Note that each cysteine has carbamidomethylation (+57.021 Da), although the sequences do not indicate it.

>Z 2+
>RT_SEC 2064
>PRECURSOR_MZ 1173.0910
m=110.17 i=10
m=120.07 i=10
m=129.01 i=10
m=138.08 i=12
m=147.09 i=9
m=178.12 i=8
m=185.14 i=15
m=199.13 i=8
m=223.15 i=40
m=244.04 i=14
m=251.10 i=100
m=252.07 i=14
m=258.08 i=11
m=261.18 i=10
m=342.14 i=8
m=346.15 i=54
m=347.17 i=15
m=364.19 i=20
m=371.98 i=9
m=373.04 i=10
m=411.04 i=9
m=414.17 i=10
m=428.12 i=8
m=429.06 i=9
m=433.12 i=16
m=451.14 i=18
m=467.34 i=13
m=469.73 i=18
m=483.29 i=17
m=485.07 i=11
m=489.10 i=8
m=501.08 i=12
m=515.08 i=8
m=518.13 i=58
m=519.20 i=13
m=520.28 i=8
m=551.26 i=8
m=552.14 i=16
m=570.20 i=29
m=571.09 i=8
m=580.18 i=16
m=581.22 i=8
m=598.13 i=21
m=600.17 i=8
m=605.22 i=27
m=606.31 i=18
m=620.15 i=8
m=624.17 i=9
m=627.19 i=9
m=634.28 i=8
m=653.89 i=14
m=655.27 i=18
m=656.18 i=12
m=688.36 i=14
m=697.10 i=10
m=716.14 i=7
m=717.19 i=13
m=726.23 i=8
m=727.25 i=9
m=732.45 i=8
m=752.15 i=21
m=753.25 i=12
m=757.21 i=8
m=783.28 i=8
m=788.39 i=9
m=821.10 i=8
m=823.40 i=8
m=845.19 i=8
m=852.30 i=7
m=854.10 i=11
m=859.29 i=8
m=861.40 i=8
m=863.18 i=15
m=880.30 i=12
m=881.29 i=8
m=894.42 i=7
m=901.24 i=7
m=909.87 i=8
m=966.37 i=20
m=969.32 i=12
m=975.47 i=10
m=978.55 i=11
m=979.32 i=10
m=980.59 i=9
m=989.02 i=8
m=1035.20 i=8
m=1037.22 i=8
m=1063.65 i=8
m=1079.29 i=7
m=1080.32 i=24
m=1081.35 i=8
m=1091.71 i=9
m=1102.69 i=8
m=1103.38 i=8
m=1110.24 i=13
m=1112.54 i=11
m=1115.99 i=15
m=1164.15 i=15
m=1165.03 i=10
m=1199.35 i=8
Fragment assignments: y1 at 147.09 | y2 at 261.18 | y4 at 518.13 | y5 at 605.22 | y7 at 880.30 | y9 at 1080.32 | b2 at 251.10 | b3 at 364.19 | b4 at 451.14 | b5 at 598.13 | b6 at 655.27 | b9 at 966.37 | b10 at 1079.29 | y1-18 at 129.01 | y2-17 at 244.04 | y4-17 at 501.08 | b3-18 at 346.15 | b4-18 at 433.12 | b5-18 at 580.18 | a2 at 223.15 | a5 at 570.20 | a6 at 627.19 | a8 at 823.40 | y6 or b7 at 752.15 | parent-18^2+ at 1164.15 | imm F at 120.07 | y4 13C at 519.20 | b5-18 13C at 581.22 | y7 13C at 881.29 | y9 13C at 1081.35
Likeliest peptide: HLLSFGPVDLWTVQFSPCNK
P(correct): 0.99
Mods: only the fixed ones; Formula: C109H161N27O29S; Monoisotopic mass: 2344.1674 Da; Explained intensity: 47%; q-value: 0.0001; From protein: Uncharacterized protein (Ski8, Q9XZ19); Location: 121-140; Species: Drosophila melanogaster

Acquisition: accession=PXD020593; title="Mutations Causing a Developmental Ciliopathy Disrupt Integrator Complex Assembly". Organisms in this study: Drosophila melanogaster and Homo sapiens. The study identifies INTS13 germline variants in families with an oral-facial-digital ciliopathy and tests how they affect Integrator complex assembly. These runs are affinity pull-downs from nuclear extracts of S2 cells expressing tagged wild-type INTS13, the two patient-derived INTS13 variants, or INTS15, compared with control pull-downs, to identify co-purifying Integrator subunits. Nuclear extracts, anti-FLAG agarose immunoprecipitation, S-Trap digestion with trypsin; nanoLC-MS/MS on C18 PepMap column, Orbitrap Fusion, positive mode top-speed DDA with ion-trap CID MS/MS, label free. The digesting enzyme was trypsin. Measured on Orbitrap Fusion. Fragment masses are of low resolution, good to about 0.5 m/z.